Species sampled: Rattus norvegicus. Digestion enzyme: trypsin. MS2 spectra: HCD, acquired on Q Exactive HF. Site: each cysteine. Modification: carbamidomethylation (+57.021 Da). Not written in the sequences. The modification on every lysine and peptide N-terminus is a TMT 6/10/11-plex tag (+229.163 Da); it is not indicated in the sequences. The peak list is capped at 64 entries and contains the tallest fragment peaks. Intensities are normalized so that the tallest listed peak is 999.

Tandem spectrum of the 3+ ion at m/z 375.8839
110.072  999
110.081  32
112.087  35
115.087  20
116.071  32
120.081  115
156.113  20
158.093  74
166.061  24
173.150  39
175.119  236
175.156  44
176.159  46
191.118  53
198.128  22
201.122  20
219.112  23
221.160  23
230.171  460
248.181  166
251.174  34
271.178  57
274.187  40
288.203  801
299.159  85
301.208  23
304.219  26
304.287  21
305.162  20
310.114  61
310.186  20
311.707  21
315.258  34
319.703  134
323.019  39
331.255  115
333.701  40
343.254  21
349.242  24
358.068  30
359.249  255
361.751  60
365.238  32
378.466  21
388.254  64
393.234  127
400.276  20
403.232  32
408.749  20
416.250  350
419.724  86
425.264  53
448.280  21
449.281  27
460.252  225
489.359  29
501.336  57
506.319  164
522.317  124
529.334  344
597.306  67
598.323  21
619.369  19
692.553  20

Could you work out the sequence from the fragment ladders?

At charge 3+, a precursor m/z of 375.8839 gives a neutral mass of 1124.630 Da.

y series, C-terminal end first, starting from the mass of water plus a proton (19.018):
y1 175.119: +156.101 = R
y2 288.203: +113.084 = L/I
y3 403.232: +115.029 = D
y4 460.252: +57.020 = G
y5 597.306: +137.054 = H
Beyond the last y ion, up to the whole peptide (MH+): 528.33 = possibly L/I + W, after taking off the terminal +229.16

The b-ion series, read from the N-terminus, with a start of 1.007 (one proton):
b1 416.250: +415.243 = W with the terminal +229.16
b2 529.334: +113.084 = L/I

The peptide that matches is WLHGDIR, with a calculated mass of 1124.629 Da. The masses do not tell L from I, so that choice is not read from the ladders.

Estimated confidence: 99%
Fragment assignments: 110.072 = H immonium, 112.087 = R-NH3 immonium, 158.093 = y(1)-NH3+, 175.119 = y(1)+, 230.171 = intact tag, 271.178 = y(2)-NH3+, 288.203 = y(2)+, 299.159 = y(5)++, 310.114 = int(HGD), 333.701 = b(3)++, 388.254 = a(1)+, 403.232 = y(3)+, 416.250 = b(1)+, 419.724 = b(5)++, 460.252 = y(4)+, 501.336 = a(2)+, 529.334 = b(2)+, 597.306 = y(5)+